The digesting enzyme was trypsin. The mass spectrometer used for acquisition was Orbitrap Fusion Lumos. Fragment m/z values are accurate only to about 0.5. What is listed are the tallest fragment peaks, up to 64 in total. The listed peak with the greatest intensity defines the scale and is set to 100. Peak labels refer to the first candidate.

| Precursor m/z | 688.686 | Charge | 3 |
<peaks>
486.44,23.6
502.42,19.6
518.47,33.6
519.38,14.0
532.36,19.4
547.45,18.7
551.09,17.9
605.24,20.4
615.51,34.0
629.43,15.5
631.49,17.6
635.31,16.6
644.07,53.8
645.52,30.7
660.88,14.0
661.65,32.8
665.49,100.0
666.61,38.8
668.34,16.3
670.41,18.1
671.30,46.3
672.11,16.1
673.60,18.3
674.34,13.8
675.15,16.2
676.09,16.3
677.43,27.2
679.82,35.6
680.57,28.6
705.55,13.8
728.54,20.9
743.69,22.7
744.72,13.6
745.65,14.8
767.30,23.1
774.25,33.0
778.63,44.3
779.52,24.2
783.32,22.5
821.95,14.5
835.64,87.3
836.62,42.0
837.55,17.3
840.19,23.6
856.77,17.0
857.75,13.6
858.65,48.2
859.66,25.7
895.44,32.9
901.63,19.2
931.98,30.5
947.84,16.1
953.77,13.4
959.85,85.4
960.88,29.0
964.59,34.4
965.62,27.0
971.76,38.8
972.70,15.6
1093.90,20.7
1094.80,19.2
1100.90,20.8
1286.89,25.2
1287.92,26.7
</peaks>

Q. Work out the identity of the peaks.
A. 665.49 [y5] | 835.64 [y7] | 959.85 [b17++] | 644.07 [b12++] | 858.65 [b8] | 778.63 [y6] | 836.62 [y7 13C] | 666.61 [y5 13C] | 971.76 [b9] | 964.59 [y8] | 615.51 [b11++] | 518.47 [y4] | 774.25 [b14++] | 895.44 [b16++] | 965.62 [y8 13C] | 859.66 [b8 13C] | 1286.89 [b12] | 779.52 [y6 13C] | 486.44 [b9++] | 502.42 [b5] | 547.45 [y9++] | 551.09 [b10++] | 631.49 [b6] | 972.70 [b9 13C] | 745.65 [b7] | 519.38 [y4 13C]

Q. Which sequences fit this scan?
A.
- TTAEVENLLEEGIFEIEK 99%

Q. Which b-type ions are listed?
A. b5, b6, b7, b8, b9, b10, b11, b12, b14, b16 and b17.

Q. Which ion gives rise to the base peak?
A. The peak at m/z 665.49 is assigned to y5, which represents the last 5 residues (FEIEK), charge 1+.

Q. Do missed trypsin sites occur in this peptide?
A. Missed sites: 0.

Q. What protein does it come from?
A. Peptidase S49 domain-containing protein (SELMODRAFT_156630, D8SM92), residues 190 to 207; the same sequence is also encoded elsewhere (other genes: 1).